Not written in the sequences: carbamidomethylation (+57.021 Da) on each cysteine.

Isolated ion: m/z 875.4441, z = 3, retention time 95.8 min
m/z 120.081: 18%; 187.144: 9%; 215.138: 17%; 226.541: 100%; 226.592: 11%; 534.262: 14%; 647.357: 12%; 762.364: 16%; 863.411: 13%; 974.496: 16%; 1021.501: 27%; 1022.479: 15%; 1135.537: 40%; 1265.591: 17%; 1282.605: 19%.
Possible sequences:
* ITLEGAGSSTGIAALFNGTTDIANSSR | good
Precursor error: +0.6 ppm; Bond coverage: 9 of 26; Source protein: Phosphate-binding protein (CBS1_06470, A0ABX5QSM9); Location: 51-77; Protein's organism: Fervidobacterium changbaicum; Stretches of unproven order: I1-T2, L3-G11, I12-L15, G18-T19, A23-R27
Interpreted peaks:
534.262  y5
647.357  y6
762.364  y7
863.411  y8
1021.501  y10
1135.537  y11
1282.605  y12
215.138  b2
974.496  b11
1265.591  y12-NH3
187.144  a2
120.081  imm F

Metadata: Organism(s): Fervidobacterium changbaicum. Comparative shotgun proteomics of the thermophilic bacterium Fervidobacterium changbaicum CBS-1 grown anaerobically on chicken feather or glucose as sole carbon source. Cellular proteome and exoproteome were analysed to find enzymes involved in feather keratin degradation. Bead-beating protein extraction, short SDS-PAGE migration, single band excision, cysteine alkylation, trypsin digestion; Exploris 480 data-dependent acquisition, label-free spectral counting. Digestion enzyme: trypsin. Note that the instrument was Orbitrap Exploris 480.